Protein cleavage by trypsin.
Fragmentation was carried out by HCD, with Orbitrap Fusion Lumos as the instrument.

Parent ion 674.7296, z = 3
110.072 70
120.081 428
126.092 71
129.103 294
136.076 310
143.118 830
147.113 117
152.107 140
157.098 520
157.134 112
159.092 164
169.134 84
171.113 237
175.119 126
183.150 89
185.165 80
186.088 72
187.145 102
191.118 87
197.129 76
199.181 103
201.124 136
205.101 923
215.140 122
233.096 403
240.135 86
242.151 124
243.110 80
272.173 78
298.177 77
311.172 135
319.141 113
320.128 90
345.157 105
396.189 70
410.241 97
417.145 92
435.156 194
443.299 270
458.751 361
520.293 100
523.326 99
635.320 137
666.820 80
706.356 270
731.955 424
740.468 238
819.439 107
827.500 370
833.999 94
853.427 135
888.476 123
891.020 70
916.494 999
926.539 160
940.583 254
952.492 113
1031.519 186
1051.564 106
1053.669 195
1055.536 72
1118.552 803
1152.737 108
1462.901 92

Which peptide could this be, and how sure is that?
GIANGFPAAAVLISPSIPAKK (99%)

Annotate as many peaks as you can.
y1 = 147.113 | y4 = 443.299 | y7 = 740.468 | y8 = 827.500 | y9 = 940.583 | y10 = 1053.669 | y11 = 1152.737 | y15 = 1462.901 | y15 2+ = 731.955 | y17 2+ = 833.999 | y18 2+ = 891.020 | y19 2+ = 926.539 | b2 = 171.113 | b3 = 242.151 | y1-H2O = 129.103 | b5-NH3 = 396.189 | b10-NH3 = 853.427 | b11-NH3 = 952.492 | a2 = 143.118 | int(PAA) = 240.135 | int(ANG) = 243.110 | int(ISP) = 298.177 | int(PAAA) = 311.172 | int(NGF) = 319.141 | int(PAAAV) = 410.241 | int(PAAAVL) = 523.326 | F immonium = 120.081

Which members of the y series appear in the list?
y1, y4, y7, y8, y9, y10, y11, y15, y17, y18 and y19.